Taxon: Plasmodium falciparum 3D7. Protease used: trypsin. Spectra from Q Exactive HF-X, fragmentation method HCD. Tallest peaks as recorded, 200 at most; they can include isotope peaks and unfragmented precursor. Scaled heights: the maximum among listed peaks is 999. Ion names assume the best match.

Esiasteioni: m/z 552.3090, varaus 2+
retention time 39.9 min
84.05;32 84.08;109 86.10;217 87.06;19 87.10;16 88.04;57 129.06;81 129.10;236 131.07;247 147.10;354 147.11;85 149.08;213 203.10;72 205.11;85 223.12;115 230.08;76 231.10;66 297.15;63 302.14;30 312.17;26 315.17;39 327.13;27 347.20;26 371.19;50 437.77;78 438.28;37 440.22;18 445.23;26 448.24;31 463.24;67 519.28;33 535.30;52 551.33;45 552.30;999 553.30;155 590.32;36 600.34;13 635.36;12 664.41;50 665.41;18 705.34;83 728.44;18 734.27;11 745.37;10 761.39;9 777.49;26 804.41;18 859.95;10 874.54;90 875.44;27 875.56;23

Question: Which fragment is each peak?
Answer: 147.11 (y1 +K), 664.41 (y5), 777.49 (y6 +L), 874.54 (y7 +P), 437.77 (y7 2+), 230.08 (b2 +DN), 327.13 (b3 +P), 440.22 (b4 +L), 129.10 (y1-H2O), 88.04 (a1), 600.34 (internal PLIFE), 84.05 (imm. E-H2O), 84.08 (imm. K-NH3), 86.10 (imm. L/I), 87.06 (imm. N), 87.10 (imm. L/I iso1), 438.28 (y7 2+ iso1), 665.41 (y5 iso1)

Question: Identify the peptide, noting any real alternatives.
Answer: DNPLIFEKK
Confidence in the match: very likely, 95%
Other contenders: none